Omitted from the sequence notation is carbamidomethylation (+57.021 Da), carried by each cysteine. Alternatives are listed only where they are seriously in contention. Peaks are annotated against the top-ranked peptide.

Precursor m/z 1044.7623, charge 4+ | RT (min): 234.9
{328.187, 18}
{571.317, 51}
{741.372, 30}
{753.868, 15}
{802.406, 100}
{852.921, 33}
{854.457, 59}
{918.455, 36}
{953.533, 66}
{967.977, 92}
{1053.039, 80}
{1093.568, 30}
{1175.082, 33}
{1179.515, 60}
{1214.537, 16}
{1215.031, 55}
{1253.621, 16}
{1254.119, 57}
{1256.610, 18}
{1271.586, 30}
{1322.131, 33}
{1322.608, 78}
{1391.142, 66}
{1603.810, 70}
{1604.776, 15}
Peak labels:
802.406 y15++
967.977 y18++
1053.039 y20++
1603.810 y15+
953.533 b9+
1391.142 y26++
854.457 b8+
571.317 y5+
918.455 y17++
852.921 y16++
741.372 b7+
328.187 b3+
1256.610 y12+
1253.621 y24++
753.868 y14++
Top hit: LVDVAQDLVVTEIDCGTDQGLVMTPHIEGGDVVEPLGER
Certainty: good, 90%
Formula: C178H291N47O64S2
Calculated mass: 4175.0402 Da
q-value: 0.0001
Observed mass: 4175.020 Da
Residues whose order the peaks leave open: L1-D3, V4-D7, V10-I13, D14-C15, G16-Q19, G20-L21, H26-I27, E28-E34, P35-R39

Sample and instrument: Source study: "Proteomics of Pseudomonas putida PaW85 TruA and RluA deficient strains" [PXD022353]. The biological material was derived from Pseudomonas putida KT2440. The sample: strain: PaW85 (KT2440 isogenic); material: whole cells; genotype: truA deletion; medium: M9 glucose + casamino acids; time: mid-log phase. Proteolysis: trypsin. Tandem mass spectra were obtained on LTQ Orbitrap XL.